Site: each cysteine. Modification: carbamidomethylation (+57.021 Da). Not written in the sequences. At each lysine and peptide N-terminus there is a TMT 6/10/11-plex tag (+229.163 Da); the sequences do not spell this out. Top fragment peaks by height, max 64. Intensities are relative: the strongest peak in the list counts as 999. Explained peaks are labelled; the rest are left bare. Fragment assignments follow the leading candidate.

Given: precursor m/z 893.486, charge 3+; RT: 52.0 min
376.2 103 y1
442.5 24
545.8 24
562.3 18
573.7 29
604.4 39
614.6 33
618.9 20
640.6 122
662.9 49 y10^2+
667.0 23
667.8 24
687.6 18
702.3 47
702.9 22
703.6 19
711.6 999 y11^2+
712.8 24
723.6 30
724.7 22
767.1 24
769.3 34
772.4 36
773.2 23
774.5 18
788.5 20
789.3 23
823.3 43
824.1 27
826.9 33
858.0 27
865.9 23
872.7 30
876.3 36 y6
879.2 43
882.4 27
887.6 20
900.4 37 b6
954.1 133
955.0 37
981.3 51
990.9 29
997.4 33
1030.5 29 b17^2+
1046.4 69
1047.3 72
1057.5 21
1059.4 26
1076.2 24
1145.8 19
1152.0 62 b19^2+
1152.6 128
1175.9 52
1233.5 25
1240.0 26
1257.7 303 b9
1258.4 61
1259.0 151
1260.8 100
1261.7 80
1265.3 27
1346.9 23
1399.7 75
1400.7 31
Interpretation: VLMLTLQNDPPSLETGVQDK with a sodium ion in place of a proton (+21.982 Da); the site is not settled (confidence 90%)
Source protein: Serine/threonine-protein kinase OSR1 (OXSR1, O95747)
Protein positions: 235-254
Protein's organism: Homo sapiens

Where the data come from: The origin of the sample is Homo sapiens. Experimental condition: material: cell line lysate. Digested with trypsin. Precursors were fragmented using CID; instrument: Orbitrap Fusion. The fragment scans are low resolution (about ±0.5 m/z).